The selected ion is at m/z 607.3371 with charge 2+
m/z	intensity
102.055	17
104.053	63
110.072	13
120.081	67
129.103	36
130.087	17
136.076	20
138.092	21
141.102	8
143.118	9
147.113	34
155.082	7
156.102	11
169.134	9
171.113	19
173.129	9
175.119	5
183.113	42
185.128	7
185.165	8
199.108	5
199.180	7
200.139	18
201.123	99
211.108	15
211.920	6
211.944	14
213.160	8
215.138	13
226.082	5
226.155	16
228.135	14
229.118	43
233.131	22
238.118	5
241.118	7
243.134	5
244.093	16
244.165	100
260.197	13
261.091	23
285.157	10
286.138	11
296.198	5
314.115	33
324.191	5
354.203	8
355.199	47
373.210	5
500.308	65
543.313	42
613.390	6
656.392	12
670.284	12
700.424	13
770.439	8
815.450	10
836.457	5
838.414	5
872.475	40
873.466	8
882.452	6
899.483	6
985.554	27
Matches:
1. EVLGDSLPE[+14.0157]LK, highly likely
Modifications: methylation on E9
Elemental formula: C54H92N12O19
Monoisotopic mass: 1212.6602 Da
Precursor error: -0.4 ppm
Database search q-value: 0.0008
From protein: Ribonuclease PH (rph, P28619)
Position in protein: 235-245
Neutral mass: 1212.660 Da
Ions assigned: y1 +K = 147.113, y2 +L = 260.197, y4 +PE[+14.0157] = 500.308, y5 +L = 613.390, y6 +S = 700.424, y7 +D = 815.450, y8 +G = 872.475, y9 +L = 985.554, b2 +EV = 229.118, y1-H2O = 129.103, y1-NH3 = 130.087, b2-H2O = 211.108, b3-H2O = 324.191, a1 = 102.055, a2 = 201.123, internal LGD = 286.138, internal LPE[+14.0157] = 354.203

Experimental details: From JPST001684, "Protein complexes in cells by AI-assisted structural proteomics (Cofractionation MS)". The sample originates from Bacillus subtilis subsp. subtilis str. 168. Recorded for this sample: strain: 168. The peptides result from digestion with trypsin. The data come from Q Exactive.